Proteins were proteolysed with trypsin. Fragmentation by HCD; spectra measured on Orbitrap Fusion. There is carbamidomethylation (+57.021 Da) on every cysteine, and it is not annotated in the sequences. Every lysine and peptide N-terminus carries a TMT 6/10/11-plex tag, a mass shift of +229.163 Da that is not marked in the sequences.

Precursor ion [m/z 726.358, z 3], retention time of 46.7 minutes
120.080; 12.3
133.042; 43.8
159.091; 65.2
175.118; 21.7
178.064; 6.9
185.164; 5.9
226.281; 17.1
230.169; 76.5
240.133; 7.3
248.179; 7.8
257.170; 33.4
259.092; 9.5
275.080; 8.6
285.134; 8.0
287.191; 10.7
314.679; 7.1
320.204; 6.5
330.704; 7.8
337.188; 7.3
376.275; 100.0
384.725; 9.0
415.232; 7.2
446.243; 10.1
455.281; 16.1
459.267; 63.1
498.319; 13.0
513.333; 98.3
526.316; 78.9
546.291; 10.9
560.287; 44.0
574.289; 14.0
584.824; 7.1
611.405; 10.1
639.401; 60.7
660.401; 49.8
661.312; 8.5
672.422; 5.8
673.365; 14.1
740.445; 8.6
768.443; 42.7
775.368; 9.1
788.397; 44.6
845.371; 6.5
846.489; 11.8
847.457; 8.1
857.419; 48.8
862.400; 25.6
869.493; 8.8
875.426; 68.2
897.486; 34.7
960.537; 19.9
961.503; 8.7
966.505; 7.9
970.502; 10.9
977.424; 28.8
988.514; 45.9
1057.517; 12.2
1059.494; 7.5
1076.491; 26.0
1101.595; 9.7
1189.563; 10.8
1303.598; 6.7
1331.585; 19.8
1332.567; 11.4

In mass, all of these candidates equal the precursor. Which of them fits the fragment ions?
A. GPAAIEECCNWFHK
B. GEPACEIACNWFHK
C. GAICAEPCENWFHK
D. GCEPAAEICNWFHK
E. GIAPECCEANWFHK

A, namely GPAAIEECCNWFHK.

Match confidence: very high, 99%
Annotated peaks: 120.080 -> immonium F; 133.042 -> immonium C(cam); 159.091 -> immonium W; 230.169 -> intact tag; 240.133 -> int PAA; 257.170 -> y2^2; 259.092 -> int EE; 275.080 -> int CN; 285.134 -> int FH; 287.191 -> b1; 330.704 -> y3^2; 376.275 -> y1; 415.232 -> y4-NH3^2; 455.281 -> b3; 498.319 -> a4; 513.333 -> y2; 526.316 -> b4; 611.405 -> a5; 639.401 -> b5; 660.401 -> y3; 740.445 -> a6; 768.443 -> b6; 869.493 -> a7; 897.486 -> b7; 1057.517 -> b8; 1303.598 -> a10; 1331.585 -> b10